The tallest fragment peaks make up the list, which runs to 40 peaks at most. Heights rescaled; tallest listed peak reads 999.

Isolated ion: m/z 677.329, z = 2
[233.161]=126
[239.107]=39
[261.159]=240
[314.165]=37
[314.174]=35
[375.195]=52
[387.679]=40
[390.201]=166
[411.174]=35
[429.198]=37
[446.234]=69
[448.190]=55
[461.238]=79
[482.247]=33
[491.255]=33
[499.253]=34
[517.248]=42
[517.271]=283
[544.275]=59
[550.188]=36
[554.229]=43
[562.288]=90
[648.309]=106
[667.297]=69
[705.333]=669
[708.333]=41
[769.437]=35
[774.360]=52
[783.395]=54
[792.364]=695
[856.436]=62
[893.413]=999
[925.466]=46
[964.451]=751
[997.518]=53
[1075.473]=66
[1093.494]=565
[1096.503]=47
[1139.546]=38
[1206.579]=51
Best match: FLEATSGMAAAER (prob. 0.99)
Bond coverage: 10 of 12
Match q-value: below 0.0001
Protein: Ubiquitin carboxyl-terminal hydrolase (A0A8C1P077)
Neutral mass: 1352.643 Da
Stretches of unproven order: A11-R13
Peak assignments:
233.161 a2
261.159 b2
375.195 y3
387.679 y8-H2O++
390.201 b3
446.234 y4
461.238 b4
517.271 y5
544.275 b5-H2O
562.288 b5
648.309 y6
705.333 y7
774.360 y8-H2O
792.364 y8
893.413 y9
964.451 y10
1075.473 y11-H2O
1093.494 y11
1206.579 y12

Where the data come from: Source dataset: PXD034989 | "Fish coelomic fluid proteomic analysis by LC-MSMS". Proteins were cut into peptides with trypsin. MS/MS acquired on timsTOF Pro.